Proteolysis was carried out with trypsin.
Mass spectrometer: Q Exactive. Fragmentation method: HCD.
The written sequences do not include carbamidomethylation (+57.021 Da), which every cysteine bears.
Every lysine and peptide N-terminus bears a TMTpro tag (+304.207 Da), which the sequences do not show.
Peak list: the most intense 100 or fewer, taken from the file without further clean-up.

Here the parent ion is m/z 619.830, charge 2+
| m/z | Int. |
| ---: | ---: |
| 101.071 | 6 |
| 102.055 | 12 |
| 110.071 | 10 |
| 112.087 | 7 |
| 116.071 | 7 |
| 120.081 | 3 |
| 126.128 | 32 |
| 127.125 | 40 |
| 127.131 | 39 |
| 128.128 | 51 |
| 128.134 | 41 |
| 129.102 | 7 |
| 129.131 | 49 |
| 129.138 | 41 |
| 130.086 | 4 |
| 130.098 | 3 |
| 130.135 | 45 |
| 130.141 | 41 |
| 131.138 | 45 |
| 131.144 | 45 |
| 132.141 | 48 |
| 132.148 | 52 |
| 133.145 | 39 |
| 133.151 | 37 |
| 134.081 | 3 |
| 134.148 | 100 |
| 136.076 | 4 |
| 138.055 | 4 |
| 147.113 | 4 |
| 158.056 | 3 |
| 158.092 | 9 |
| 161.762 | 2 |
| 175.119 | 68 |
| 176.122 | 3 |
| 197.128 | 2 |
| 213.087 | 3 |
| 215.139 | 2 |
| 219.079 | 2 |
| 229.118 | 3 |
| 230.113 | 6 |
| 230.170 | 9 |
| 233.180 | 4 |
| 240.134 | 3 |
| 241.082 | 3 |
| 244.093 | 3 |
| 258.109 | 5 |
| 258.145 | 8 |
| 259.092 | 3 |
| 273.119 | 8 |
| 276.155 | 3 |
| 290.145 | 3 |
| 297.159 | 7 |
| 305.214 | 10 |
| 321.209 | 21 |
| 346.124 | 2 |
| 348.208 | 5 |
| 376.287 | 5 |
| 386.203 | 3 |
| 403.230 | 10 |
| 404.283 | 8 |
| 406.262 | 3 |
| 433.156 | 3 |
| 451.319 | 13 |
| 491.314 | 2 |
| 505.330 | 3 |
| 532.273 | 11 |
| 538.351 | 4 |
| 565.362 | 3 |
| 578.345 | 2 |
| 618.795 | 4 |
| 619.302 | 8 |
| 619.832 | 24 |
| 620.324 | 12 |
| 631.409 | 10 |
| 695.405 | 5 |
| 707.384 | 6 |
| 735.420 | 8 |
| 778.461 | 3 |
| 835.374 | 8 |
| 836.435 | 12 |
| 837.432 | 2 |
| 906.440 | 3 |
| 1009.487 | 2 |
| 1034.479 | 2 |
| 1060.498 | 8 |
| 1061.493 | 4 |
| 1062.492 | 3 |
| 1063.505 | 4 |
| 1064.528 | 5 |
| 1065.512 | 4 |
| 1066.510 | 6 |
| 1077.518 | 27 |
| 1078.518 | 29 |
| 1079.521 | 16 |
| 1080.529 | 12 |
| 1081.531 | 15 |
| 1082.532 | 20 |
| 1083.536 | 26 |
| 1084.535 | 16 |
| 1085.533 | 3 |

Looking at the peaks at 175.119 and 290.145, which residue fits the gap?
A gap of 115.026 fits aspartate (D), residue mass 115.027.

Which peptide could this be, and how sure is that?
VSSEELDR
Conf.: 99%

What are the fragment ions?
175.119 (y1 +R), 290.145 (y2 +D), 403.230 (y3 +L), 532.273 (y4 +E), 835.374 (y7 +SSE), 404.283 (b1 +V), 491.314 (b2 +S), 578.345 (b3 +S), 707.384 (b4 +E), 836.435 (b5 +E), 158.092 (y1-NH3), 273.119 (y2-NH3), 386.203 (y3-NH3), 376.287 (a1), 619.832 (precursor++), 346.124 (SEE internal), 433.156 (SSEE internal), 102.055 (immonium E), 112.087 (immonium R-NH3), 305.214 (whole tag), 126.128 (tag reporter), 127.125 (tag reporter), 127.131 (tag reporter), 128.128 (tag reporter), 128.134 (tag reporter), 129.131 (tag reporter), 129.138 (tag reporter), 130.135 (tag reporter), 130.141 (tag reporter), 131.138 (tag reporter), 131.144 (tag reporter), 132.141 (tag reporter), 132.148 (tag reporter), 133.145 (tag reporter), 133.151 (tag reporter), 134.148 (tag reporter), 176.122 (y1 iso1), 837.432 (b5 iso1)

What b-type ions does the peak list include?
b1, b2, b3, b4 and b5.

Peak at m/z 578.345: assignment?
The ion at m/z 578.345 is b3, corresponding to the first 3 residues (VSS), charge 1+.